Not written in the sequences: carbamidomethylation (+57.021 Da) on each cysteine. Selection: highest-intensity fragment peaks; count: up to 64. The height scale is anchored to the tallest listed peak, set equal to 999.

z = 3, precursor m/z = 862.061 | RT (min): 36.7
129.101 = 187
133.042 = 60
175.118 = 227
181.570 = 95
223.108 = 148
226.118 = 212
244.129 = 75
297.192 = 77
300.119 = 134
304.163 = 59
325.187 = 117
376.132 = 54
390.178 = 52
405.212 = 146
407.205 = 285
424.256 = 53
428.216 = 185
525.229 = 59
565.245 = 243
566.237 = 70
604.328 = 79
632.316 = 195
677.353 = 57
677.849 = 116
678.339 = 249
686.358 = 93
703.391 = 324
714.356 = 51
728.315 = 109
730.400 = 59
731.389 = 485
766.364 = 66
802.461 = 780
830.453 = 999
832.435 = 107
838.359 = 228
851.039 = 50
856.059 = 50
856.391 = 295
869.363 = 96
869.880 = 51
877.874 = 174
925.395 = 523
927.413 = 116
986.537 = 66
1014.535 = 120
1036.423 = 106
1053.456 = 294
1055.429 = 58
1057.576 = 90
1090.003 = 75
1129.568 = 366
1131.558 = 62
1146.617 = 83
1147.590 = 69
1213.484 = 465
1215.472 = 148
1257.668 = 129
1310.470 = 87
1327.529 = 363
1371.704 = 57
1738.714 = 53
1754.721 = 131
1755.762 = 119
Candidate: SYRPGAVVPSDKNCQSCLCTER (0.99)
Molecular formula: C104H170N34O37S3 | Calculated monoisotopic mass: 2583.1628 Da | Share of listed intensity explained: 82% | Backbone bonds with an ion: 15 of 21 | Protein: Mucin-5AC (MUC5AC, P98088) | Precursor neutral mass: 2583.161 Da | Order not shown by the fragments: S1-R3, P4-A6, P9-S10, C17-L18
Peak annotations:
- y1, 175.118
- y2, 304.163
- y3, 405.212
- y4, 565.245
- y6, 838.359
- y7, 925.395
- y8, 1053.456
- y9, 1213.484
- y10, 1327.529
- y11^2, 728.315
- y14, 1754.721
- y14^2, 877.874
- y15^2, 927.413
- b3, 407.205
- b6, 632.316
- b7, 731.389
- b8, 830.453
- b10, 1014.535
- b11, 1129.568
- b12, 1257.668
- b13, 1371.704
- b13^2, 686.358
- b14^2, 766.364
- y8-NH3, 1036.423
- y14-NH3^2, 869.363
- b3-NH3, 390.178
- b7-NH3, 714.356
- b13-H2O^2, 677.353
- b13-NH3^2, 677.849
- a2, 223.108
- a6, 604.328
- a7, 703.391
- a8, 802.461
- precursor-H2O^3, 856.059
- precursor-NH3^3, 856.391
- internal PGA, 226.118
- internal DK, 244.129
- internal PSD, 300.119
- internal PGAV, 325.187
- internal CQS, 376.132
- internal PGAVV, 424.256
- internal PSDK, 428.216
- imm(C(cam)), 133.042

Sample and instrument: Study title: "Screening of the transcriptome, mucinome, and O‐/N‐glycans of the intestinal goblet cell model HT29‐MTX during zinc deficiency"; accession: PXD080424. Sample: Homo sapiens. Protease: trypsin. The instrument was Orbitrap Eclipse, and the fragmentation method was HCD.